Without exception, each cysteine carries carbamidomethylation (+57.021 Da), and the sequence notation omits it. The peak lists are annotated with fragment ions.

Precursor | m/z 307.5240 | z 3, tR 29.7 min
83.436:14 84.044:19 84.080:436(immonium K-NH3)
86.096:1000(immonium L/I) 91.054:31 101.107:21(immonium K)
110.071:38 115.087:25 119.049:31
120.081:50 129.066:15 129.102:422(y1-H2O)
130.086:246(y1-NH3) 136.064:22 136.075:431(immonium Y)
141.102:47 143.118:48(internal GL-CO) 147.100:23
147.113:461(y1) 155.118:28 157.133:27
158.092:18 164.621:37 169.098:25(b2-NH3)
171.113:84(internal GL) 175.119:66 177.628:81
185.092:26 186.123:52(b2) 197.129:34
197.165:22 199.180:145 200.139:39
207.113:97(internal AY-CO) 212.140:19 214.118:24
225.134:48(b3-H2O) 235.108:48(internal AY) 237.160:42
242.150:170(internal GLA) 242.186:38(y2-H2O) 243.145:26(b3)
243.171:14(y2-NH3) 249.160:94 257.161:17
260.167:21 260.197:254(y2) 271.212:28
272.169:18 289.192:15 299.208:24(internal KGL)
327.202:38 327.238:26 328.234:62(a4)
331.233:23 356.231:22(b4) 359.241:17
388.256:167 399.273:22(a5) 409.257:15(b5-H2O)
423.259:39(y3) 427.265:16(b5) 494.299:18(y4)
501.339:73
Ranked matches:
1. GKGLAAYLK - confident
Modified residues: none | Monoisotopic mass: 919.5491 Da | Neutral mass: 919.550 Da

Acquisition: The sample comes from Toxoplasma gondii ME49. Conditions of this sample: strain: ME49; extract: in-gel tryptic digest. Proteins were proteolysed with trypsin. Instrument used: Orbitrap Eclipse.